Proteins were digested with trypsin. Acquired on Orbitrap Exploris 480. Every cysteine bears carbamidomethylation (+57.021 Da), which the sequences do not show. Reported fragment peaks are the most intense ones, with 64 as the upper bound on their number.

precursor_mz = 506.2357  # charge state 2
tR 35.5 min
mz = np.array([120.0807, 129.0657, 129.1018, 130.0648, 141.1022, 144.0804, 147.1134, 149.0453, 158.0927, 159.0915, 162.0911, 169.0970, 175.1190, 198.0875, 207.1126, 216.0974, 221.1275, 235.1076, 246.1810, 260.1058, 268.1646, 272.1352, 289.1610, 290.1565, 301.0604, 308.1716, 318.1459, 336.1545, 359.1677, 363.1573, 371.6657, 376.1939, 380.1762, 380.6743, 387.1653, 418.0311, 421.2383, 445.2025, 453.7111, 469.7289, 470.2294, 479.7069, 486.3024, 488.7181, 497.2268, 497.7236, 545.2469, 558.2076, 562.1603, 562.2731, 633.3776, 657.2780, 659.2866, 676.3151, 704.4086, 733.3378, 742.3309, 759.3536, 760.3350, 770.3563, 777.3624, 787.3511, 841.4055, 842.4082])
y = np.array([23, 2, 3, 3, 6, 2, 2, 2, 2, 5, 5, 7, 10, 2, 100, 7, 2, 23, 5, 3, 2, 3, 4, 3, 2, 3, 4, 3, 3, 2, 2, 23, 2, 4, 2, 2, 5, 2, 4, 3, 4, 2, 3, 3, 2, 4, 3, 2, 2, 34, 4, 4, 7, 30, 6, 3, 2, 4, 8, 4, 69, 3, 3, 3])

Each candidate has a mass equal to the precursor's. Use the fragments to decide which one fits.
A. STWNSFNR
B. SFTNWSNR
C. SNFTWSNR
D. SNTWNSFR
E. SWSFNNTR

B, peptide SFTNWSNR. Matches (b and y ions) = 2 for A, 8 for B, 4 for C, 1 for D and 1 for E.

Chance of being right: 99%
Identified fragments: 207.1126 a2 | 777.3624 y6 | 562.2731 y4 | 676.3151 y5 | 120.0807 Imm-F | 235.1076 b2 | 376.1939 y3 | 175.1190 y1 | 760.3350 y6-NH3 | 216.0974 internal-TN | 659.2866 y5-NH3 | 159.0915 Imm-W | 497.7236 prec-NH3 2+ | 759.3536 y6-H2O | 380.6743 y6-NH3 2+ | 318.1459 b3-H2O | 453.7111 y7-H2O 2+ | 289.1610 y2 | 336.1545 b3 | 359.1677 y3-NH3 | 272.1352 y2-NH3 | 545.2469 y4-NH3 | 497.2268 prec-H2O 2+ | 380.1762 y6-H2O 2+ | 198.0875 internal-TN-H2O | 158.0927 y1-NH3